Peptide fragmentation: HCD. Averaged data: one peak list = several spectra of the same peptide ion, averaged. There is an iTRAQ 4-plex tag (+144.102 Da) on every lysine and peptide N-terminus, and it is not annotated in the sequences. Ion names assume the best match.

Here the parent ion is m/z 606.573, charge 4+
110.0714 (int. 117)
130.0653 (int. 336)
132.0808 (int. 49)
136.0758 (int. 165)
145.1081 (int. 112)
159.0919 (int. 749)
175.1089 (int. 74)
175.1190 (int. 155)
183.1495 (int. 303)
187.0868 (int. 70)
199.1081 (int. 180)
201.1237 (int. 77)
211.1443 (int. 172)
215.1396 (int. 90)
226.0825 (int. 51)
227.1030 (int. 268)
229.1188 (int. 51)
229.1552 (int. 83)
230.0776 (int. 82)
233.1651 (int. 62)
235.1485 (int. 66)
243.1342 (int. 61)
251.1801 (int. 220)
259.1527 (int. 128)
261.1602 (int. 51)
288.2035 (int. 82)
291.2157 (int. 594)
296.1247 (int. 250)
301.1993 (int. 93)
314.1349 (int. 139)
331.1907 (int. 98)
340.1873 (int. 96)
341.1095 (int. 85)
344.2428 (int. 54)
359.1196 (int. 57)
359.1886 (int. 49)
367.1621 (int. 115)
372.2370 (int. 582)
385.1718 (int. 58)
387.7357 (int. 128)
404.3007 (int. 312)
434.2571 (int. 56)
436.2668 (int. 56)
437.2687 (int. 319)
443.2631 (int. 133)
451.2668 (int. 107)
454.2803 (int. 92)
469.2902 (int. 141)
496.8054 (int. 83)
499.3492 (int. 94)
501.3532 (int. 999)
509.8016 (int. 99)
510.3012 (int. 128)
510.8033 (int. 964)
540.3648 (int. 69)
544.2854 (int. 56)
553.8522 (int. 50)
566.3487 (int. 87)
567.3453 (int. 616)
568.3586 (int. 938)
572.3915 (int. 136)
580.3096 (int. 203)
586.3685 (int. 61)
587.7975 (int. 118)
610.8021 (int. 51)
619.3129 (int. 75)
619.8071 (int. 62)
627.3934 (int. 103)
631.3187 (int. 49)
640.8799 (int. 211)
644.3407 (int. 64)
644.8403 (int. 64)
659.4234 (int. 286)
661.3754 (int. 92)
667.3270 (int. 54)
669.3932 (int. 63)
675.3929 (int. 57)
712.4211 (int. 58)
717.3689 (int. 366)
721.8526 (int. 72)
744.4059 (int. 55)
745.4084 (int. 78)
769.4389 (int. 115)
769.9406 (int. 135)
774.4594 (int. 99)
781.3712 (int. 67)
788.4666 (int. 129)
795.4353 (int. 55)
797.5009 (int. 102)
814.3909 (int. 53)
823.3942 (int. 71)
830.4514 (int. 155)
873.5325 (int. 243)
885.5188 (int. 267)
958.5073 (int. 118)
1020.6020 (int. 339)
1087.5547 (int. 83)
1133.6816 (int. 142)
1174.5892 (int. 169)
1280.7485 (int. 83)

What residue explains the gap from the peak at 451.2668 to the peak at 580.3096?
For a gap of 129.0428, the match is glutamate (E), with residue mass 129.0426.

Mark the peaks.
y1 +R (175.1190) | y2 +L (288.2035) | y3 +Y (451.2668) | y4 +E (580.3096) | y5 +H (717.3689) | y5++ (359.1886) | y6 +I (830.4514) | y7 +Q (958.5073) | y8 +E (1087.5547) | y8++ (544.2854) | y9 +S (1174.5892) | y9++ (587.7975) | y10++ +L (644.3407) | y13++ +END (823.3942) | y15+++ +PL (619.3129) | b1 +N (259.1527) | b2 +I (372.2370) | b3 +P (469.2902) | b4 +V (568.3586) | y13-H2O++ (814.3909) | a2 (344.2428) | a4 (540.3648) | int(PLE) (340.1873) | int(END-H2O) (341.1095) | int(END) (359.1196) | imm H (110.0714) | imm Y (136.0758) | tag ion (145.1081) | y10++ isotope (644.8403)

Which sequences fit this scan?
  NIPVPLENDLSEQIHEYLR (high)

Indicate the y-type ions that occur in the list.
y1, y2, y3, y4, y5, y6, y7, y8, y9, y10, y13 and y15.

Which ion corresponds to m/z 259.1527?
Ion: b1. m/z: 259.1527. Corresponds to the first residue (N), charge 1+.

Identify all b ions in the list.
b1, b2, b3 and b4.